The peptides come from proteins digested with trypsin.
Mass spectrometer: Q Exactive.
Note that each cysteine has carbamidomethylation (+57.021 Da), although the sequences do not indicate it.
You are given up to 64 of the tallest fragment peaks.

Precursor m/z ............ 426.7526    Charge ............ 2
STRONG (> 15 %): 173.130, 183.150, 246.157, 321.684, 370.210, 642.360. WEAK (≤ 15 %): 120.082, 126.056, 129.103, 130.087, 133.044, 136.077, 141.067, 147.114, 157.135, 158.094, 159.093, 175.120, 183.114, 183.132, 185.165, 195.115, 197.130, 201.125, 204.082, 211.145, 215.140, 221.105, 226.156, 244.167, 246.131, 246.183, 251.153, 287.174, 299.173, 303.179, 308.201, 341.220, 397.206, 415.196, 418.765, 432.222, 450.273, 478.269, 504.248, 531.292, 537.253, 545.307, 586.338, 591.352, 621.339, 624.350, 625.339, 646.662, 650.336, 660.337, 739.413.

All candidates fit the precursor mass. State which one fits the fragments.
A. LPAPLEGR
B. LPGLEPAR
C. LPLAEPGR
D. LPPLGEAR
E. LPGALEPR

The answer is D. Compare the matched b and y ions: 6 for A, 7 for B, 6 for C, 10 for D and 6 for E.

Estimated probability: 99%
Matched peaks: 175.120 -> y1; 246.157 -> y2; 432.222 -> y4; 545.307 -> y5; 642.360 -> y6; 321.684 -> y6^2; 739.413 -> y7; 370.210 -> y7^2; 211.145 -> b2; 308.201 -> b3; 158.094 -> y1-NH3; 415.196 -> y4-NH3; 624.350 -> y6-H2O; 625.339 -> y6-NH3; 183.150 -> a2; 195.115 -> PP internal